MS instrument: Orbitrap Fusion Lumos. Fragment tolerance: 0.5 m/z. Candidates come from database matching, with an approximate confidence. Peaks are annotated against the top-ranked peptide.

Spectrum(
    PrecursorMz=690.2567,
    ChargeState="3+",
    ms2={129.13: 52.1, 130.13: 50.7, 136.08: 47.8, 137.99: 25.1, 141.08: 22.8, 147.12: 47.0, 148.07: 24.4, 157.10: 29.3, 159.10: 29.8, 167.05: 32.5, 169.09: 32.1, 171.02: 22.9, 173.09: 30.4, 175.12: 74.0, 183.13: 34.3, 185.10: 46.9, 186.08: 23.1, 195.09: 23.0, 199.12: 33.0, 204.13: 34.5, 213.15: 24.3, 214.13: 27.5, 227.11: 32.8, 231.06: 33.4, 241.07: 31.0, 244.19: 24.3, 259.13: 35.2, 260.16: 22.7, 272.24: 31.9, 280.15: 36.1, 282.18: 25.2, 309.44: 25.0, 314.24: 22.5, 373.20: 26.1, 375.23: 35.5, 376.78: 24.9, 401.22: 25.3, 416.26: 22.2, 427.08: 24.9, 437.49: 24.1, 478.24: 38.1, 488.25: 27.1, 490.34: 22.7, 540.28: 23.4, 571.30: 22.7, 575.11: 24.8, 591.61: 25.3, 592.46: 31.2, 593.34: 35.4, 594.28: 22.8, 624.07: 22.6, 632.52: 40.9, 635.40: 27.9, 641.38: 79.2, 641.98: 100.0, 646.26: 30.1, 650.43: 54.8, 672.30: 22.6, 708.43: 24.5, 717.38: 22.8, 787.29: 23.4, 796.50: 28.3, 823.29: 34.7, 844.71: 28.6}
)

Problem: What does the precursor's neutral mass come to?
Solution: Neutral mass = 3 × (m/z − 1.00728) = 2067.748 Da.

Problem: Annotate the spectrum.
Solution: y1 (175.12), y4 (478.24), y5 (593.34), y7 (823.29), y10^2 (591.61), y13^2 (717.38), b2 (259.13), b11^2 (624.07), b14^2 (796.50), y1-H2O (157.10), y3-H2O (373.20), b2-H2O (241.07), b6-H3PO4 (635.40), b12-H2O^2 (672.30), b14-H2O^2 (787.29), a2 (231.06), y6 or y13-H2O^2 (708.43)

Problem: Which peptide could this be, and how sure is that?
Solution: EEPIS[+79.9663]PPGEDDDDDSSER [99%]

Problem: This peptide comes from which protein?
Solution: Metabotropic glutamate receptor 1 (Grm1, P97772), residues 1093 to 1110.

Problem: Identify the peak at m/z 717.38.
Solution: The identity of the m/z 717.38 peak is y13^2: the last 13 residues (PPGEDDDDDSSER), charge 2+.